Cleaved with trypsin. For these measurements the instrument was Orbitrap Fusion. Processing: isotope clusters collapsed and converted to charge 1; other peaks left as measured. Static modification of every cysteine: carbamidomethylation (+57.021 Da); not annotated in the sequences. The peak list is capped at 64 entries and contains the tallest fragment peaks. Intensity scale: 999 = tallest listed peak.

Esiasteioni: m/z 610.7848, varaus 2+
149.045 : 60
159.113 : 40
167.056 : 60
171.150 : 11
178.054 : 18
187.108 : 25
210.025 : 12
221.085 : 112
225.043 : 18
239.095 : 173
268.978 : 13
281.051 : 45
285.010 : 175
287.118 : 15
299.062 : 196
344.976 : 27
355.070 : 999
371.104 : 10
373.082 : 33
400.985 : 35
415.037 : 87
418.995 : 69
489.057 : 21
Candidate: SVLAEYAEAHM 60%
Neutral mass: 1219.555 Da
Annotation:
149.045 : 60 = none
159.113 : 40 = a2+
167.056 : 60 = none
171.150 : 11 = none
178.054 : 18 = none
187.108 : 25 = b2+
210.025 : 12 = none
221.085 : 112 = none
225.043 : 18 = none
239.095 : 173 = none
268.978 : 13 = none
281.051 : 45 = none
285.010 : 175 = none
287.118 : 15 = y2+
299.062 : 196 = none
344.976 : 27 = none
355.070 : 999 = none
371.104 : 10 = none
373.082 : 33 = none
400.985 : 35 = none
415.037 : 87 = none
418.995 : 69 = none
489.057 : 21 = none